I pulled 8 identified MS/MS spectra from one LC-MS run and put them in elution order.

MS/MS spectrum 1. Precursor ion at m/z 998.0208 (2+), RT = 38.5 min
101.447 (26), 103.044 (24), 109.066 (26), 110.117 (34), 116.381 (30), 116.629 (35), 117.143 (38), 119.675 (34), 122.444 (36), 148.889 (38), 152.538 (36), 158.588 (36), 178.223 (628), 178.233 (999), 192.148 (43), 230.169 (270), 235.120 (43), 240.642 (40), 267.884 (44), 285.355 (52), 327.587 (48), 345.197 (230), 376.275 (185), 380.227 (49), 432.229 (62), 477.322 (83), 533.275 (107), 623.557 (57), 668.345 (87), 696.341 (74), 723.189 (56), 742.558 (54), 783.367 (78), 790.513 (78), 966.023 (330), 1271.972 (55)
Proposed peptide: (+229.16)-DSTYSM(+15.99)SSTLSLTK(+229.16) (99%)
PTMs: a TMT 6/10/11-plex tag on the N-terminus, oxidation on M6 and a TMT 6/10/11-plex tag on K14
Intensity explained: 38%
Precursor neutral mass: 1994.027 Da
Ion assignments: 376.275 = y1; 477.322 = y2; 790.513 = y5; 345.197 = b1; 432.229 = b2; 533.275 = b3; 696.341 = b4; 783.367 = b5; 668.345 = a4; 966.023 = precursor-64^2; 230.169 = tag ion

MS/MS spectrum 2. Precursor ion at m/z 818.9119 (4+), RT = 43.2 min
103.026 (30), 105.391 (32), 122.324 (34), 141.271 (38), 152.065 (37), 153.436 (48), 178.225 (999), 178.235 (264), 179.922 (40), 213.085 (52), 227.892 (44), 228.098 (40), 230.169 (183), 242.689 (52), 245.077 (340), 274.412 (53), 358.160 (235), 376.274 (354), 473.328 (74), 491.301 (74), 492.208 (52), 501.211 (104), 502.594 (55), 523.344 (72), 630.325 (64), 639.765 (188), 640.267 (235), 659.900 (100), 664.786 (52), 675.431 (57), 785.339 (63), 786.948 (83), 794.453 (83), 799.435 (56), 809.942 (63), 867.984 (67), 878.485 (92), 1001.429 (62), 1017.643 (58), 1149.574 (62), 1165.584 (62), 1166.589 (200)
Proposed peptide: (+229.16)-DMHGDSEYNIM(+15.99)FGPDIC(+57.02)GPGTK(+229.16)K(+229.16) (90%)
PTMs: a TMT 6/10/11-plex tag on the N-terminus, oxidation on M11, carbamidomethylation on C17, a TMT 6/10/11-plex tag on K22 and a TMT 6/10/11-plex tag on K23
Intensity explained: 32%
Precursor neutral mass: 3271.618 Da
Ion assignments: 376.274 = y1; 523.344 = y6^2; 659.900 = y8^2; 794.453 = y11^2; 867.984 = y12^2; 785.339 = b5; 1001.429 = b7; 501.211 = b7^2; 639.765 = b9^2; 492.208 = b7-18^2; 230.169 = tag ion; 640.267 = b9^2 M+1

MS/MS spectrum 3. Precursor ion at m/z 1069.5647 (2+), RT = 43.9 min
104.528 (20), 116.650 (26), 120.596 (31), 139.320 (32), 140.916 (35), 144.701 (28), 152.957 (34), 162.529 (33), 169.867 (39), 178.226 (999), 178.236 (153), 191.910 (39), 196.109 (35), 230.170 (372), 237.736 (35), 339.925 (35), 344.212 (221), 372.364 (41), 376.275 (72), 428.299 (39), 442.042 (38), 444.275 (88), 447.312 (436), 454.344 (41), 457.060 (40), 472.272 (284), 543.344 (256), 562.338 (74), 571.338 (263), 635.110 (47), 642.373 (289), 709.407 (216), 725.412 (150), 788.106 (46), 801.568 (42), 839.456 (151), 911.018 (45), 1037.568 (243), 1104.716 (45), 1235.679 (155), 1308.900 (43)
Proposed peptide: (+229.16)-NQVAM(+15.99)NPTNTIFDAK(+229.16) (99%)
PTMs: a TMT 6/10/11-plex tag on the N-terminus, oxidation on M5 and a TMT 6/10/11-plex tag on K15
Intensity explained: 62%
Precursor neutral mass: 2137.115 Da
Ion assignments: 376.275 = y1; 447.312 = y2; 562.338 = y3; 709.407 = y4; 1235.679 = y9; 344.212 = b1; 472.272 = b2; 571.338 = b3; 642.373 = b4; 725.412 = b5-64; 839.456 = b6-64; 444.275 = a2; 543.344 = a3; 1037.568 = precursor-64^2; 230.170 = tag ion

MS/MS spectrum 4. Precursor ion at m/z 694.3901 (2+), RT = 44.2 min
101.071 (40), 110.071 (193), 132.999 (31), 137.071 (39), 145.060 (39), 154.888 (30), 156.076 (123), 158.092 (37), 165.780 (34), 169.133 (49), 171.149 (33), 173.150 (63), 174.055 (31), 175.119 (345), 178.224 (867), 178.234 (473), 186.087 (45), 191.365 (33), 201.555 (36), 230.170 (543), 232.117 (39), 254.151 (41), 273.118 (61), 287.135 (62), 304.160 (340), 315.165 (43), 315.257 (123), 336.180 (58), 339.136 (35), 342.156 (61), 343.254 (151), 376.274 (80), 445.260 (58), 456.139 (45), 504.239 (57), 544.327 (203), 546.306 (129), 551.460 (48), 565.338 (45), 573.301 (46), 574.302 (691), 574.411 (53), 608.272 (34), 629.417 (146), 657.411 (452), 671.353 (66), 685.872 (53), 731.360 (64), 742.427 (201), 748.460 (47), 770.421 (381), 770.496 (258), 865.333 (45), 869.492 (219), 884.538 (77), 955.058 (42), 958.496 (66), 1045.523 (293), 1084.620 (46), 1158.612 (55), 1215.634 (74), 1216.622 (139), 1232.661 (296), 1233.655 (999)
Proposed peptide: (+229.16)-LSNLINAEER (99%)
PTMs: a TMT 6/10/11-plex tag on the N-terminus
Intensity explained: 35%
Precursor neutral mass: 1386.766 Da
Ion assignments: 175.119 = y1; 304.160 = y2; 504.239 = y4; 731.360 = y6; 958.496 = y8; 1045.523 = y9; 343.254 = b1; 544.327 = b3; 657.411 = b4; 770.496 = b5; 884.538 = b6; 1084.620 = b8; 158.092 = y1-17; 287.135 = y2-17; 315.257 = a1; 629.417 = a4; 685.872 = precursor-17^2; 315.165 = int SNL; 230.170 = tag ion

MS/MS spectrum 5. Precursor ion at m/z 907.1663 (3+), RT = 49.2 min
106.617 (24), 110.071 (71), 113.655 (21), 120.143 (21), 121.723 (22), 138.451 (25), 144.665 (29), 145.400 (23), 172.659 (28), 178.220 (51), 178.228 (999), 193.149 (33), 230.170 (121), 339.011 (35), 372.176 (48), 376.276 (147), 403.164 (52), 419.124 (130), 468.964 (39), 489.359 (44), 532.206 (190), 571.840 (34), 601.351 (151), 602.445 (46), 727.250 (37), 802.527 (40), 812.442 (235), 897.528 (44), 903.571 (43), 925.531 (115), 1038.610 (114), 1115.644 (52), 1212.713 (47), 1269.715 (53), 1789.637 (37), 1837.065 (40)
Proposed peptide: (+229.16)-GNLSPNLLM(+15.99)HQGPPDTAELIK(+229.16) (99%)
PTMs: a TMT 6/10/11-plex tag on the N-terminus, oxidation on M9 and a TMT 6/10/11-plex tag on K21
Intensity explained: 39%
Precursor neutral mass: 2718.477 Da
Ion assignments: 376.276 = y1; 489.359 = y2; 602.445 = y3; 802.527 = y5; 903.571 = y6; 1115.644 = y8; 1212.713 = y9; 1269.715 = y10; 601.351 = b4; 812.442 = b6; 925.531 = b7; 1038.610 = b8; 110.071 = immonium H; 230.170 = tag ion

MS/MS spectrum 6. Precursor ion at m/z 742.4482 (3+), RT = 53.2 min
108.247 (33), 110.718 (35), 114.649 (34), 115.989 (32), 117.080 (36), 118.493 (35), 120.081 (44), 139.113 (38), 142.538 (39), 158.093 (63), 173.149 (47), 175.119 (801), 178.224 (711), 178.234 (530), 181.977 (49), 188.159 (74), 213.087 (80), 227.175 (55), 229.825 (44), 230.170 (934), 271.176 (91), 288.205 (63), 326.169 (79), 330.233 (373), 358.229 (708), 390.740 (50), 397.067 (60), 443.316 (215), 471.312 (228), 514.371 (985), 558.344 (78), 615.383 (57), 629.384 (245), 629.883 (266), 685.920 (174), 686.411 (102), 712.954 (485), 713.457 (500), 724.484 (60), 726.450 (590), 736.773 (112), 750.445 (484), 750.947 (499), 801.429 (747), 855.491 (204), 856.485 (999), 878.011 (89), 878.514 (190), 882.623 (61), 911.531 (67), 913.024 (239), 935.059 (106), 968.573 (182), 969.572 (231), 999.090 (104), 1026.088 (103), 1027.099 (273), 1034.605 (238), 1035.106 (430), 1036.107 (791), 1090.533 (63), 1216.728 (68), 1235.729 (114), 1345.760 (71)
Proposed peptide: (+229.16)-QISQDVK(+229.16)LEPDILLR (99%)
PTMs: a TMT 6/10/11-plex tag on the N-terminus and a TMT 6/10/11-plex tag on K7
Intensity explained: 70%
Precursor neutral mass: 2224.323 Da
Ion assignments: 175.119 = y1; 288.205 = y2; 514.371 = y4; 726.450 = y6; 855.491 = y7; 968.573 = y8; 712.954 = y10^2; 878.011 = y13^2; 358.229 = b1; 471.312 = b2; 558.344 = b3; 686.411 = b4; 801.429 = b5; 629.384 = b7^2; 685.920 = b8^2; 750.445 = b9^2; 856.485 = b11^2; 913.024 = b12^2; 969.572 = b13^2; 158.093 = y1-17; 271.176 = y2-17; 330.233 = a1; 443.316 = a2; 736.773 = precursor-17^3; 213.087 = int PD; 227.175 = int IL; 326.169 = int PDI; 230.170 = tag ion; 629.883 = b7^2 M+1; 713.457 = y10^2 M+1; 750.947 = b9^2 M+1

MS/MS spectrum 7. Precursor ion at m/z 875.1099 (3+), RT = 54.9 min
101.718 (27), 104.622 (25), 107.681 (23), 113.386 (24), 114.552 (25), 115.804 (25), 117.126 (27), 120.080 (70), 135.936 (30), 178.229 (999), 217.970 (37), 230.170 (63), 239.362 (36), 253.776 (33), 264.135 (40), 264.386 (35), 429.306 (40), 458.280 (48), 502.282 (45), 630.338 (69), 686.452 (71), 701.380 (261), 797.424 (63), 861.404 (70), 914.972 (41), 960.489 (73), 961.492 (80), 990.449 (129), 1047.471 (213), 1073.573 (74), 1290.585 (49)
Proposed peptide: (+229.16)-SGQQAC(+57.02)EGVGSFLLYSVHEGIR (90%)
PTMs: a TMT 6/10/11-plex tag on the N-terminus and carbamidomethylation on C6
Intensity explained: 44%
Precursor neutral mass: 2622.308 Da
Ion assignments: 797.424 = y7; 960.489 = y8; 1073.573 = y9; 502.282 = b3; 630.338 = b4; 701.380 = b5; 861.404 = b6; 990.449 = b7; 1047.471 = b8; 1290.585 = b11; 120.080 = immonium F; 230.170 = tag ion; 961.492 = y8 M+1

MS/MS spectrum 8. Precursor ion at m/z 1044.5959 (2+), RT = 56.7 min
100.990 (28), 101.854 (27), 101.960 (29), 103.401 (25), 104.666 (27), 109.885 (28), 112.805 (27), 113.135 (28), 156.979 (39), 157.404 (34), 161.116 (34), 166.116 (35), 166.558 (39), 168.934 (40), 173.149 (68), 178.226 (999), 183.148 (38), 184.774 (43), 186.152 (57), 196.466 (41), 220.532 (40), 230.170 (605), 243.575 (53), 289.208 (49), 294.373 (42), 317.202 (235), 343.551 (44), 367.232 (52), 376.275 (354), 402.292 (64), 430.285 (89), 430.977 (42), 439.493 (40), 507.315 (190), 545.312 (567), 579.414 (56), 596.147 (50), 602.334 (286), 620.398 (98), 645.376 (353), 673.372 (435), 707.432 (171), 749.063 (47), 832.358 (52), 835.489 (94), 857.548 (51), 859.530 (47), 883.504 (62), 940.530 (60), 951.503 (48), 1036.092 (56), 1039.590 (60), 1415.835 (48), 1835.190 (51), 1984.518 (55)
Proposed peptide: (+229.16)-SLDGAPIGVVDQSLMK(+229.16) (99%)
PTMs: a TMT 6/10/11-plex tag on the N-terminus and a TMT 6/10/11-plex tag on K16
Intensity explained: 60%
Precursor neutral mass: 2087.177 Da
Ion assignments: 376.275 = y1; 507.315 = y2; 620.398 = y3; 707.432 = y4; 835.489 = y5; 317.202 = b1; 430.285 = b2; 545.312 = b3; 602.334 = b4; 673.372 = b5; 883.504 = b7; 940.530 = b8; 1039.590 = b9; 289.208 = a1; 402.292 = a2; 645.376 = a5; 367.232 = int PIGV; 230.170 = tag ion

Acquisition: The sample analysed here came from Rattus norvegicus. Digested with trypsin. The fragmentation method was HCD, and the measurements were made on Q Exactive.